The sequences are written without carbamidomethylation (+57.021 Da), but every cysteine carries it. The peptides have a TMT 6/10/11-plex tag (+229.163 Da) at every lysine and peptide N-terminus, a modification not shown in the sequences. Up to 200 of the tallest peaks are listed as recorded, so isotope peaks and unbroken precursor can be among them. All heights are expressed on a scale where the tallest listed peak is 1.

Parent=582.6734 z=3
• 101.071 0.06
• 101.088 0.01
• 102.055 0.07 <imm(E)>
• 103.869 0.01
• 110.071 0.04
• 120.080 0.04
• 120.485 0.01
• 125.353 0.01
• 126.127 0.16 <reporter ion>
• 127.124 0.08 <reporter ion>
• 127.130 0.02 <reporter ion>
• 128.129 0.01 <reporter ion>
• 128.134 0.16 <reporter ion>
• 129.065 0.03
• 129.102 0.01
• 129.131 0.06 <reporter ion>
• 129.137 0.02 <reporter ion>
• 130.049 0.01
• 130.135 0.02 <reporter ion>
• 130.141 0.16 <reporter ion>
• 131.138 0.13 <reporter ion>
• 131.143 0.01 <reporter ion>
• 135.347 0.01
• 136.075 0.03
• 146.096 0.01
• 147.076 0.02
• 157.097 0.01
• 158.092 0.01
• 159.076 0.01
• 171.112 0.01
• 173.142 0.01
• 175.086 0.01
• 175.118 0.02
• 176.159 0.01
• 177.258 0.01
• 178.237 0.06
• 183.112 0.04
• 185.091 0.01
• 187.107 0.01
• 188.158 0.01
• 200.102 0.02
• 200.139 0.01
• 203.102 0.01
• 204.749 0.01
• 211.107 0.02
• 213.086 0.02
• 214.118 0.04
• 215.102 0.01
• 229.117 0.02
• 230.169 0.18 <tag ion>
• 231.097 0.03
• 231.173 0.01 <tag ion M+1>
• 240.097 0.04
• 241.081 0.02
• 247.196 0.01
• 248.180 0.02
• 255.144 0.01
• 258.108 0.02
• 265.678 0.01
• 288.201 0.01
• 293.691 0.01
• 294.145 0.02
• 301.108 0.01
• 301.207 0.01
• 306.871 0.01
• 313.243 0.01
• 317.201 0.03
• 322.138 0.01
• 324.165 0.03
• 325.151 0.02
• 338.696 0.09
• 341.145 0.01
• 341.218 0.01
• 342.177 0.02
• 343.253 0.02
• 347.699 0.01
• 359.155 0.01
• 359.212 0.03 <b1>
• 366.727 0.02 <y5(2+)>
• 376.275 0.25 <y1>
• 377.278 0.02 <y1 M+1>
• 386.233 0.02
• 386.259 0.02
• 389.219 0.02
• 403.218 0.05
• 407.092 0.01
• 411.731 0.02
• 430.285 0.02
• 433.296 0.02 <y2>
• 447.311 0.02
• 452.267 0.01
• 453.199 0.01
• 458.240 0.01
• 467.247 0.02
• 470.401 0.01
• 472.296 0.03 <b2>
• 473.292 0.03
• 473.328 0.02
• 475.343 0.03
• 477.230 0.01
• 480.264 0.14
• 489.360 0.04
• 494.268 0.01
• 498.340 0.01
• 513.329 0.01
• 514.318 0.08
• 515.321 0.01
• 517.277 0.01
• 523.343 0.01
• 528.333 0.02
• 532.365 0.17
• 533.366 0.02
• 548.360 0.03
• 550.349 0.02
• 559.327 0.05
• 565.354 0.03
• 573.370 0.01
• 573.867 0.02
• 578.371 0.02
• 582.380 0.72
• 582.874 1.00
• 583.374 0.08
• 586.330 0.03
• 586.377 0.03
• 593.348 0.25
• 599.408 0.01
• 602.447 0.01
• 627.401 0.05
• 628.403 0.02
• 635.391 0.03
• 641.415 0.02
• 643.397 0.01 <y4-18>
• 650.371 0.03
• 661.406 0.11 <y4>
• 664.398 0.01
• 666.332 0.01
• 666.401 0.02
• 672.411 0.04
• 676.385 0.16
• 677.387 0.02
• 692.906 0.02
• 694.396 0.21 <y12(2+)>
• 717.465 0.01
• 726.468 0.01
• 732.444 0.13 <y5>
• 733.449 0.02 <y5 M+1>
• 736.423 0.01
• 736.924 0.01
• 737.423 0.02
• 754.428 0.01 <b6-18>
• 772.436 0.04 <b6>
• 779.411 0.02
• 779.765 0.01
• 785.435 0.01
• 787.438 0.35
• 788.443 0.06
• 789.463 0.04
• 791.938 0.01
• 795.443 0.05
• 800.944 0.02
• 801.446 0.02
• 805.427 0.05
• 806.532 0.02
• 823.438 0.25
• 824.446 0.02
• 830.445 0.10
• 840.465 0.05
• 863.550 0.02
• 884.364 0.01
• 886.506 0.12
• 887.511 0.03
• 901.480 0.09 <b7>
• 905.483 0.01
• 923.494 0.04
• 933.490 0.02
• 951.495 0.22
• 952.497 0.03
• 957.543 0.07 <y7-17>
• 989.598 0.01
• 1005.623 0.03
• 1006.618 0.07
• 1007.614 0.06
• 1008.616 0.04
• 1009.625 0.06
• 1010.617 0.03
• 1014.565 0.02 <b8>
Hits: {"Q(+0.98)LGGSVELADIGK": "good"}
Modified residues: deamidation on Q1 | Calculated monoisotopic mass: 1744.9977 Da | Mass error: +0.4 ppm | Share of listed intensity explained: 24% | Backbone bonds with an ion: 8 of 12 | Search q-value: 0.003 | Organism: Felis catus | Observed mass: 1744.998 Da | Order taken from the database: G3-V6, D10-I11
Probable second peptide in the scan: LSEIDVAQEGVK, charge 3, m/z 582.67; its peaks: 430.285 b2 | 475.343 y2 | 532.365 y3 | 559.327 b3 | 672.411 b4 | 787.438 b5 | 789.463 y5 | 886.506 b6

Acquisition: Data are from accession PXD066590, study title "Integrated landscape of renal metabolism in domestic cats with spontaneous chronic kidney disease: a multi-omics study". Sample from Felis catus. Experimental condition: material: kidney cortex. Peptides were generated by digestion with trypsin. The instrument was Orbitrap Fusion Lumos.